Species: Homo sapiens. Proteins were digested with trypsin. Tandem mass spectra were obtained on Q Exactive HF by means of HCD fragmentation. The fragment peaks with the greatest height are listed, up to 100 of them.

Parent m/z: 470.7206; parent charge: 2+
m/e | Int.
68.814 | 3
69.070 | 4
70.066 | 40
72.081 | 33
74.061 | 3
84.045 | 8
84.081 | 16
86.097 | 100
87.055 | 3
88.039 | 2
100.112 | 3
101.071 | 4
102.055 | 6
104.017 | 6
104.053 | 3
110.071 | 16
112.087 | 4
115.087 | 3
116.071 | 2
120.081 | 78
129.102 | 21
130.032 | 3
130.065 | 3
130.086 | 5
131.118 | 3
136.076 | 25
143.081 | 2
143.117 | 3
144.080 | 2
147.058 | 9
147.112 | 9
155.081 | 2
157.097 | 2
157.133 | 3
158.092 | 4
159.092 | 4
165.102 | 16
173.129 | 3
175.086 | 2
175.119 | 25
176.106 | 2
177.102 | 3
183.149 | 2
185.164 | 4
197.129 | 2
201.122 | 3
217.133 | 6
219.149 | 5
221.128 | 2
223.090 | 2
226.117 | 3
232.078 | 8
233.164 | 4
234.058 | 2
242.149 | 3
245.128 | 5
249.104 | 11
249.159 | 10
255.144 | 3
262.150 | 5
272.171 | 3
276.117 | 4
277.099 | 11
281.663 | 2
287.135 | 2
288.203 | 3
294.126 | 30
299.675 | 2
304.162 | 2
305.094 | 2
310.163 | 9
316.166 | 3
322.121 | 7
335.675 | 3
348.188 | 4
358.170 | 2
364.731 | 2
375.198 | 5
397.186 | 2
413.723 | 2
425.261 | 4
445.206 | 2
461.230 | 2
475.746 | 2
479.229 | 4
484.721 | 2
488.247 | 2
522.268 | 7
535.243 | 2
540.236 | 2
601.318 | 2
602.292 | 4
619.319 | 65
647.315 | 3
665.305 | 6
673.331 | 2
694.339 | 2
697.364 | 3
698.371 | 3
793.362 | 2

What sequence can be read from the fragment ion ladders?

Neutral precursor mass: 939.427 Da, from m/z 470.7206 at charge 2+.

We read the y series from the C-terminus, starting from water plus a proton (19.018):
y1 175.119: +156.101 = R
y2 304.162: +129.043 = E
y3 375.198: +71.036 = A
y4 522.268: +147.070 = F
y5 619.319: +97.051 = P
y6 793.362: +174.043 = C(+71.04)
Going from the last y ion to the whole peptide (MH+): 147.07 = F

The spectrum is assigned to FC(+71.04)PFAER, calculated mass 939.427 Da.

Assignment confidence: 0.99
Peak annotations:
70.066	P immonium
84.045	E-H2O immonium
102.055	E immonium
112.087	R-NH3 immonium
120.081	F immonium
158.092	y1-NH3+
175.119	y1+
287.135	y2-NH3+
294.126	a2+
304.162	y2+
310.163	y5++
316.166	internal PFA
322.121	b2+
358.170	y3-NH3+
375.198	y3+
397.186	y6++
445.206	internal PFAE
522.268	y4+
602.292	y5-NH3+
619.319	y5+
793.362	y6+